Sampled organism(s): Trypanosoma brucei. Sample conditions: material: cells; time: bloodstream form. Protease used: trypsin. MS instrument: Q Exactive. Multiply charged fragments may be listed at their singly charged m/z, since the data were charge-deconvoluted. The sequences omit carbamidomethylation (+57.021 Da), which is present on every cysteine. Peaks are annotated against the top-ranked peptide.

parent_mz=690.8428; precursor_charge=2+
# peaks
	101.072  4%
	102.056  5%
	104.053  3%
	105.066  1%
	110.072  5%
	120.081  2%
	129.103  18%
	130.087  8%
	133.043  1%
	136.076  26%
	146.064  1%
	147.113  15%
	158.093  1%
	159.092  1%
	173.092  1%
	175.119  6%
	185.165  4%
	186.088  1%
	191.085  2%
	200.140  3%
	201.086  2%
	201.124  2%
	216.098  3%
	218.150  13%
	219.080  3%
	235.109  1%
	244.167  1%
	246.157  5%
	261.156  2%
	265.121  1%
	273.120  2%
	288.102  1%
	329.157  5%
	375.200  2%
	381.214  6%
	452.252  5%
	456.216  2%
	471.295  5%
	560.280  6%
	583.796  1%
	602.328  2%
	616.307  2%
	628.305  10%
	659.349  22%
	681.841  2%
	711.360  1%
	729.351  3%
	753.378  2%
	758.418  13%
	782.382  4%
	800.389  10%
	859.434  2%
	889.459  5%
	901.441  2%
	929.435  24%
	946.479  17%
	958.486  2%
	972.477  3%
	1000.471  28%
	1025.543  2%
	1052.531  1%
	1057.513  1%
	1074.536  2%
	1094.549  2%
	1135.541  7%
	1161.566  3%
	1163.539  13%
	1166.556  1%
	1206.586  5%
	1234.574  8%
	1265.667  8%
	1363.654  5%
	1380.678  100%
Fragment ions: {"y1": 147.113, "y2": 218.150, "y3": 381.214, "y4": 452.252, "y7": 753.378, "y10": 1052.531, "b3": 329.157, "b6": 628.305, "b7": 729.351, "b8": 800.389, "b9": 929.435, "b10": 1000.471, "b11": 1163.539, "b12": 1234.574, "y1-18": 129.103, "y1-17": 130.087, "y2-18": 200.140, "y2-17": 201.124, "b8-18": 782.382, "b9-18^2+": 456.216, "a9": 901.441, "a10": 972.477, "a11": 1135.541, "precursor-18^2+": 681.841, "precursor": 1380.678, "E immonium": 102.056, "Y immonium": 136.076}
Suggested sequence: RGDIADTAEAYAK, 99%
Elemental formula: C58H93N17O22
Explained intensity: 66%
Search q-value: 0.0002
Protein match: Orotidine 5'-phosphate decarboxylase (Tb05.6E7.750, Q57U85)
Protein positions: 87-99
Protein's organism: Trypanosoma brucei
Neutral mass: 1379.671 Da